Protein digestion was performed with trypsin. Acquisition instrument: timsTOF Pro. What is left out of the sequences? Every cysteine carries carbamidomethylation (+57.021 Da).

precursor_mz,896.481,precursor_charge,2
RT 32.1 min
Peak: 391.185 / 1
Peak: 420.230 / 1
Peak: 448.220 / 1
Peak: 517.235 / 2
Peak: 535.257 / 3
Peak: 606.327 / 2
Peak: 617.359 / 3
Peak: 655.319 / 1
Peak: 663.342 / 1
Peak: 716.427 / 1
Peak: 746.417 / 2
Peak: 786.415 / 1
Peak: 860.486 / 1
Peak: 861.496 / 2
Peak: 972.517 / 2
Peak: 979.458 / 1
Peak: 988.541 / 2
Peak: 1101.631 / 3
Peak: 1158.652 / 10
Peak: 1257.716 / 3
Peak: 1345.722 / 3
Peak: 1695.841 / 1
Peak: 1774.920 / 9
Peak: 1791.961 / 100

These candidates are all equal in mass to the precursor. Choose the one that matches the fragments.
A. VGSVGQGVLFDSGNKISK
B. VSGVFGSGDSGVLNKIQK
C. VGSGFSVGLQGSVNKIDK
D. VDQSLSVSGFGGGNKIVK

VGSGFSVGLQGSVNKIDK, option C.

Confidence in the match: 99%
Identified fragments: 448.220 = b5, 517.235 = b6-H2O, 535.257 = b6, 617.359 = y5, 716.427 = y6, 746.417 = y14++, 786.415 = b9-H2O, 860.486 = y8, 988.541 = y9, 1101.631 = y10, 1158.652 = y11, 1257.716 = y12, 1791.961 = p